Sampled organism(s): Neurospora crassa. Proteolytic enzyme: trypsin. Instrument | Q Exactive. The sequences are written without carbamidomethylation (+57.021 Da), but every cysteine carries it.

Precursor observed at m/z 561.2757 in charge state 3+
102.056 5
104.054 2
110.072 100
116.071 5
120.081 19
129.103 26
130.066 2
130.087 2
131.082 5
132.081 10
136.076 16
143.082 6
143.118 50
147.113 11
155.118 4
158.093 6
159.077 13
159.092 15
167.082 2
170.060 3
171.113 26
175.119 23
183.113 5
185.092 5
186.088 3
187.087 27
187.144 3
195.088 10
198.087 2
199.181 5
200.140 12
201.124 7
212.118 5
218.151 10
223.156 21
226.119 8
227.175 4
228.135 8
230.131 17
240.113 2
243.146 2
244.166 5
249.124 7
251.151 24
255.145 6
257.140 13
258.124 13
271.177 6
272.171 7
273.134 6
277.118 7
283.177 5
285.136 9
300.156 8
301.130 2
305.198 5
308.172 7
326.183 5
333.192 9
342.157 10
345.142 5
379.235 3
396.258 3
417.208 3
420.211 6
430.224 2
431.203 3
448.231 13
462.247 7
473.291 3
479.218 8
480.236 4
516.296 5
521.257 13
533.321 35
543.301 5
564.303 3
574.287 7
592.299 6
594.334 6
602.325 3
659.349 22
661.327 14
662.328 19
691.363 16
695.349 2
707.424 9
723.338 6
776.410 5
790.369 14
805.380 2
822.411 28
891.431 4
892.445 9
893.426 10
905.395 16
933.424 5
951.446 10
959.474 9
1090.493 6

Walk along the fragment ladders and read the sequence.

Precursor m/z 561.2757 at 3+ works out to 1680.805 Da neutral mass.

y series, C-terminal end first, starting from the mass of water plus a proton (19.018):
y1 175.119: +156.101 = R
y 473.291: +298.172 = an open gap
y 602.325: +129.034 = E
y 659.349: +57.024 = G
y 822.411: +163.062 = Y
y 959.474: +137.063 = H
Gap between the last y ion and the whole peptide (MH+): 722.34 = an open gap

Beginning at a proton (1.007), read the b ions from the N-terminus:
b2 285.136: +284.129 = a gap that fits F + H (order open)
b3 342.157: +57.021 = G
b4 479.218: +137.061 = H
b5 592.299: +113.081 = L/I
b6 723.338: +131.039 = M

The steps fix {284.129}GHLMHYGE{298.172}R, where a mass stands for residues that they leave open. L stands for leucine or isoleucine, which have the same mass.

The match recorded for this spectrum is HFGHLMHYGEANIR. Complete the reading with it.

HF weighs 284.127, for the gap of 284.129.
ANI weighs 298.164, for the gap of 298.172.
Total: 1680.794 Da calculated, 1680.805 Da from the precursor.

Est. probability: 90%
Marked peaks: imm. E 102.056, imm. M 104.054, imm. H 110.072, imm. F 120.081, imm. Y 136.076, y1-NH3 158.093, y1 175.119, b4 2+ 240.113, a2 257.140, y2-NH3 271.177, b2 285.136, internal-GHL 308.172, b3 342.157, y4 473.291, b4 479.218, y8 2+ 480.236, a5 564.303, b5-H2O 574.287, b5 592.299, y5 602.325, y6 659.349, y11-NH3 2+ 662.328, a6 695.349, b6 723.338, y7-NH3 805.380, y7 822.411, y8 959.474, y9 1090.493